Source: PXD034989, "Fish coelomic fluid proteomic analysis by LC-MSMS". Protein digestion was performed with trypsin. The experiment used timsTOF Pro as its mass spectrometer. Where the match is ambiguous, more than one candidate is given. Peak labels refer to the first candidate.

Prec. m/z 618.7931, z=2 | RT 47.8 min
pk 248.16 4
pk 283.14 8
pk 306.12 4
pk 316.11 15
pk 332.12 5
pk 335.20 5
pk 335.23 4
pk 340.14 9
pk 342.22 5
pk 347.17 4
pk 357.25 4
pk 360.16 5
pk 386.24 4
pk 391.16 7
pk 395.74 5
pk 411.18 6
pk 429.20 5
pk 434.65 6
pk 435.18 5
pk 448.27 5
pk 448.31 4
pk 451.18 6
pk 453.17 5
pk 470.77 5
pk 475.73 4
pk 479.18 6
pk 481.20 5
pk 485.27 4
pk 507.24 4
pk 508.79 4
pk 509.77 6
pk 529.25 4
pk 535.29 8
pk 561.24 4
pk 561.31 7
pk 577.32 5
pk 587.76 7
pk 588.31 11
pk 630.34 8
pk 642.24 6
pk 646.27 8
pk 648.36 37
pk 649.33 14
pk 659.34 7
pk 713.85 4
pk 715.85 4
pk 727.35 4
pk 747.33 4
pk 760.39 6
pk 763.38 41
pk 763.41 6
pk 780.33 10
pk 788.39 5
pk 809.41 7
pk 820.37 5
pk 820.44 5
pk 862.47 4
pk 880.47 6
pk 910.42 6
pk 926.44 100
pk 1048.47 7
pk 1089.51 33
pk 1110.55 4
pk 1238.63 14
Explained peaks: 248.16 is y2 +TK | 335.20 is y3 +S | 448.27 is y4 +L | 577.32 is y5 +E | 648.36 is y6 +A | 763.38 is y7 +D | 926.44 is y8 +Y | 1089.51 is y9 +Y | 630.34 is y6-H2O | 283.14 is a2 | 429.20 is internal-DAEL | 479.18 is internal-YDAE
Likeliest peptide: FYYDAELSTK
Posterior probability: 0.99
Runners-up: nothing close
Monoisotopic mass: 1235.5710 Da
Bond coverage: 8 of 9
Stretches of unproven order: T9-K10